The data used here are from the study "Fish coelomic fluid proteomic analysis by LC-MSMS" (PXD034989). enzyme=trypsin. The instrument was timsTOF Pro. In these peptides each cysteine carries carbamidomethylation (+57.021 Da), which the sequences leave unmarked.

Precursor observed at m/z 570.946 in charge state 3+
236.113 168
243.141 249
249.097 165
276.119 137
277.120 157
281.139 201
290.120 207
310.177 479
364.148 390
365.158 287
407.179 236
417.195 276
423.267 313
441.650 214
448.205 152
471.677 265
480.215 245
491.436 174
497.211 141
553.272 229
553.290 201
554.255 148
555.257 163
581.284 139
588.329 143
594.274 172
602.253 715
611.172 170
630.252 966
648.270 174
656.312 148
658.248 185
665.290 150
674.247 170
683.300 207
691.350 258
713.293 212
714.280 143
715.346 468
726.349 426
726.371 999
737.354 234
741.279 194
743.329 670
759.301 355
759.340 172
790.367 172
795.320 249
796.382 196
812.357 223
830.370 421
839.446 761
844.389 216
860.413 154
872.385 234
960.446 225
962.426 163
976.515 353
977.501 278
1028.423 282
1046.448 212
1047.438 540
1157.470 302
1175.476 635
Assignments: 726.371 (y6+), 839.446 (y7+), 310.177 (y2+), 726.349 (y12-NH3++), 976.515 (y8+), 423.267 (y3+), 872.385 (b7+), 844.389 (a7+), 790.367 (y13-H2O++)
ID: LESFEEHLSTDIYK (high)
Share of listed intensity explained: 22%
Measured neutral mass: 1709.816 Da
Order not fixed by the main ion series: L1-E6, S9-D11, Y13-K14